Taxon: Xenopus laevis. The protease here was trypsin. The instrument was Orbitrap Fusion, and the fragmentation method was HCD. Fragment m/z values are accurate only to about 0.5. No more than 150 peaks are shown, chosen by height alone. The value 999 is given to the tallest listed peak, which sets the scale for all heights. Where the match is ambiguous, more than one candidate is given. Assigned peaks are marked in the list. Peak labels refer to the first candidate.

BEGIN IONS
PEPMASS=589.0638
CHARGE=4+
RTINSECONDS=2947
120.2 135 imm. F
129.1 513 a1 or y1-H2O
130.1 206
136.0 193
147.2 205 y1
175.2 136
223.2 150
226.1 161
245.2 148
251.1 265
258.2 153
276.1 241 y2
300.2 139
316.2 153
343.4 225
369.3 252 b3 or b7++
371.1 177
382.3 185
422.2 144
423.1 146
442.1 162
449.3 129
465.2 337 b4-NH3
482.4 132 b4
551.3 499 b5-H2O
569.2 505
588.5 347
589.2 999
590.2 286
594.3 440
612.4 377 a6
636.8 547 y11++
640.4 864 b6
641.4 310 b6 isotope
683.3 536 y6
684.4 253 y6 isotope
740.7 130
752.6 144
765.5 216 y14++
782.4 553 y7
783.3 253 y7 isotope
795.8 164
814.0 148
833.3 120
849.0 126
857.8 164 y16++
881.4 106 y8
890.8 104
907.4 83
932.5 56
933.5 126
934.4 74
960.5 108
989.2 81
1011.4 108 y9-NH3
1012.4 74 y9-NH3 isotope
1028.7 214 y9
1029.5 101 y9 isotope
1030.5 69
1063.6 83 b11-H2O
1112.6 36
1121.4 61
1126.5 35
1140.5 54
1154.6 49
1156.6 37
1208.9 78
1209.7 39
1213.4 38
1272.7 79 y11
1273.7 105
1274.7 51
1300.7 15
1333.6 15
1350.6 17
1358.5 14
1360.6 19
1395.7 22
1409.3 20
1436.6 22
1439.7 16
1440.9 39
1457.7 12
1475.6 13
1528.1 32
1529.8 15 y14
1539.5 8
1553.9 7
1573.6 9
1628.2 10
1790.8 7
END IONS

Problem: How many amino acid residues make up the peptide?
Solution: Its length is 22 residues.

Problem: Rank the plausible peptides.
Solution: RVIISAPSADAPM[Oxidation]FVVGVNHEK
Confidence: very strong

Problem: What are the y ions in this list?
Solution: y1, y2, y6, y7, y8, y9, y11, y14 and y16.